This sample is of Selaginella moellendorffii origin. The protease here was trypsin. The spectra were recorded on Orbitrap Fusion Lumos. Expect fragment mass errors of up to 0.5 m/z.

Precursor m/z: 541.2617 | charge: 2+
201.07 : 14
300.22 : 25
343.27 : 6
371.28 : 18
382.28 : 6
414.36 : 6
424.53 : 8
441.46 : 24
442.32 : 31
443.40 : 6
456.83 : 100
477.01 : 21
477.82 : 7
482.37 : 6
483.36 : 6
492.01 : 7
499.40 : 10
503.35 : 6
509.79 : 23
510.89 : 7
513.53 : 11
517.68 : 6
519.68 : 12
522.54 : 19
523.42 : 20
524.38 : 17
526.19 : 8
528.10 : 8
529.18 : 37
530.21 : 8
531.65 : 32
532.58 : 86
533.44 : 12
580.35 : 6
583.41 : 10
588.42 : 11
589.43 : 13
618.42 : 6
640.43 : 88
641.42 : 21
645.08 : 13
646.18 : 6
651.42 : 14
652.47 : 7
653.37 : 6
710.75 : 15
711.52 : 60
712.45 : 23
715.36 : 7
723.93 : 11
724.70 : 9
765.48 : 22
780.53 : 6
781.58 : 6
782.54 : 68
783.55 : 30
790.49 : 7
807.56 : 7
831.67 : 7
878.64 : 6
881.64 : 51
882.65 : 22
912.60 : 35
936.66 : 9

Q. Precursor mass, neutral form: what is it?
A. The neutral mass is 1080.509 Da, from (m/z − 1.00728) × 2.

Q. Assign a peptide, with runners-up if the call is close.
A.
  AEVAAGTDYGK | almost certain, 99%

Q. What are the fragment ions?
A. y4 482.37 | y5 583.41 | y6 640.43 | y7 711.52 | y8 782.54 | y9 881.64 | y9^2 441.46 | b2 201.07 | b3 300.22 | b4 371.28 | b5 442.32 | b6 499.40 | b8 715.36 | b9 878.64 | y8-NH3 765.48 | a4 343.27 | a5 414.36 | precursor-H2O^2 532.58 | b5 M+1 443.40 | y6 M+1 641.42 | y7 M+1 712.45 | y8 M+1 783.55 | y9 M+1 882.65

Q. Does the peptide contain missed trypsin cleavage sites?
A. There are none.

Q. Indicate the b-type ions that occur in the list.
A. b2, b3, b4, b5, b6, b8 and b9.

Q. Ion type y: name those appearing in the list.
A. y4, y5, y6, y7, y8 and y9.

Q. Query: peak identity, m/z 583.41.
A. m/z 583.41 is assigned as y5, that is, the last 5 residues (TDYGK), charge 1+.